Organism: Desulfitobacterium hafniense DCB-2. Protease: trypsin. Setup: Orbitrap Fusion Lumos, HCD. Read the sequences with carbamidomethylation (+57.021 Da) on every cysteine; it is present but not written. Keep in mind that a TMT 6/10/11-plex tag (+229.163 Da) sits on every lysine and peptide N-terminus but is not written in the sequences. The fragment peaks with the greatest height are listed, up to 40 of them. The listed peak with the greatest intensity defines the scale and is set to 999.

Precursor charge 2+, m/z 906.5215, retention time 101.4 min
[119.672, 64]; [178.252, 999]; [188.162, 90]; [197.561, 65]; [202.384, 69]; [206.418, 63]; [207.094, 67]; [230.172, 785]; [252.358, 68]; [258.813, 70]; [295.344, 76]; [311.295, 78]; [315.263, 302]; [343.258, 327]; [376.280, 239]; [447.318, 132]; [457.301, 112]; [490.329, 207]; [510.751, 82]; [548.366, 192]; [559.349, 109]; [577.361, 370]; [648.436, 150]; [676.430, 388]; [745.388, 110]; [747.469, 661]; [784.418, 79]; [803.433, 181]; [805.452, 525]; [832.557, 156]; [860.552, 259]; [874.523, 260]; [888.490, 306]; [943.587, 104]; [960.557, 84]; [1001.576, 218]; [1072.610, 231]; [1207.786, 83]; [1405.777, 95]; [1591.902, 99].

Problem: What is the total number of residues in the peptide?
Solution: 12 amino acid residues.

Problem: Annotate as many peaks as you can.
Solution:
376.280	y1 +K
447.318	y2 +A
548.366	y3 +T
805.452	y5 +PC
343.258	b1 +I
490.329	b2 +F
577.361	b3 +S
676.430	b4 +V
747.469	b5 +A
860.552	b6 +I
888.490	y6-64
1001.576	y7-64
1072.610	y8-64
559.349	b3-18
943.587	b7-64
315.263	a1
648.436	a4
832.557	a6
874.523	precursor-64^2
230.172	cleaved tag

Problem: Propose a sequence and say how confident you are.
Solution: IFSVAIM[+15.9949]PCTAK [confident]

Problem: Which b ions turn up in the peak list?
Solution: b1, b2, b3, b4, b5 and b6.